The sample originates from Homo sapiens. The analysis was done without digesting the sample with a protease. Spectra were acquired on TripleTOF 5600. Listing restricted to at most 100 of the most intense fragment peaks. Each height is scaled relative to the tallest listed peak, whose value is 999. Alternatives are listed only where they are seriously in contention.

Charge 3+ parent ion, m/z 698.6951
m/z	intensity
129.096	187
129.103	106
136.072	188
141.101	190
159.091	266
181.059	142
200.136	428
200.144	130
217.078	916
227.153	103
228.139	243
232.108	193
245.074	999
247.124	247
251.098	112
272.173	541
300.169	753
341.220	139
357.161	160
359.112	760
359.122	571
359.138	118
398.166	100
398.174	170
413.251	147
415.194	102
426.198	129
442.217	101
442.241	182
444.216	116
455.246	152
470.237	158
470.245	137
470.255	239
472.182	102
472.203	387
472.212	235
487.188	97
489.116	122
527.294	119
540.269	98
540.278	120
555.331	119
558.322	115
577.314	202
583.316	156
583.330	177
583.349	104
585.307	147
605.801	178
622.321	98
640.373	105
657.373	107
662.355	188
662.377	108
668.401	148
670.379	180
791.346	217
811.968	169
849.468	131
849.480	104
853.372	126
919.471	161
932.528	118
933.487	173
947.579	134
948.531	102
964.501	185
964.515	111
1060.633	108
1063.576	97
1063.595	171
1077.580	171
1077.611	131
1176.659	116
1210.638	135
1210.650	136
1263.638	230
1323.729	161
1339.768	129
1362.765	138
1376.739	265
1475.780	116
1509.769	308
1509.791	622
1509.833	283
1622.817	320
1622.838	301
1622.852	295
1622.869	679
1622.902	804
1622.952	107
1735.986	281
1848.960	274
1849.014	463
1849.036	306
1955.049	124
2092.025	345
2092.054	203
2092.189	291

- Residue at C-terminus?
  E, glutamate.

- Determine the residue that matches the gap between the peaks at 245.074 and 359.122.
  With a residue mass of 114.043, asparagine (N) matches the gap of 114.048.

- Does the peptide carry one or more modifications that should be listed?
  None.

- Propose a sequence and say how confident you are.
  DENILWLDYKNICKVVE (prob. 99%)

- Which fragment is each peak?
  159.09	imm W
217.08	a2
245.07	b2
247.12	y2
341.22	NIL internal
359.12	b3
413.25	ILW internal
415.19	WLD internal
444.22	a4
472.20	b4
527.29	NILW internal
577.31	y5
585.31	b5
605.80	y10++
662.36	y11++
932.53	y8
1077.58	y9-H2O
1210.64	y10
1323.73	y11
1509.77	y12
1622.87	y13
1735.99	y14

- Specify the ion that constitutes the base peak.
  Ion: b2. m/z: 245.074. Corresponds to the first 2 residues (DE), charge 1+.

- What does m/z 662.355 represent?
  m/z 662.355 is y11++: the last 11 residues (LDYKNICKVVE), charge 2+.